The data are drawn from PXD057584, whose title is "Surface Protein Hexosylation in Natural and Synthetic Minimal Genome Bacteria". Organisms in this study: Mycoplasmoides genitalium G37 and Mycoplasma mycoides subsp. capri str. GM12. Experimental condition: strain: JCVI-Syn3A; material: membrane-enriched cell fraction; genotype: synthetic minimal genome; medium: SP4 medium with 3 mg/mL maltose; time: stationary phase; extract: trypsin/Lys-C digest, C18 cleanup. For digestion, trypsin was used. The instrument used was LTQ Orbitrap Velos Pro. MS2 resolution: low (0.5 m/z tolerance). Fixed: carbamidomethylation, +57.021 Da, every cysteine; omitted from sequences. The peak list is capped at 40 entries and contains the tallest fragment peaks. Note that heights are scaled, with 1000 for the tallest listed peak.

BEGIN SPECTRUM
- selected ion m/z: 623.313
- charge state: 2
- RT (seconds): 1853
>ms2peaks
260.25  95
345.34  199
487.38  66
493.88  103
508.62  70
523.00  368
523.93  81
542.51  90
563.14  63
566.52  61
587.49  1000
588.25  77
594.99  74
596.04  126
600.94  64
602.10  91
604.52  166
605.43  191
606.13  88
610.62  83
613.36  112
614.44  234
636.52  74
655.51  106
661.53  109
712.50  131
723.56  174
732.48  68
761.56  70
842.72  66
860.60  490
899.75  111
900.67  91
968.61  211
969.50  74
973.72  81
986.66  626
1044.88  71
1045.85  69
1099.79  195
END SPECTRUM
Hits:
- GSQIHSNFDIK (99%)
PTMs: none; Formula: C54H84N16O18; Protein: P60 surface lipoprotein (TS59_0011, A0AAE2JT50); Protein positions: 64-74; Termini: one end was not made by the enzyme; Residues the ladder does not order: S2-Q3, N7-D9
Interpreted peaks: 986.66: b(9) | 860.60: y(7) | 614.44: parent-H2O 2+ | 968.61: b(9)-H2O | 1099.79: b(10) | 723.56: y(6) | 493.88: b(9) 2+ | 260.25: y(2) | 610.62: b(6) | 973.72: y(8) | 594.99: y(10) 2+ | 636.52: y(5) | 842.72: y(7)-H2O | 487.38: y(8) 2+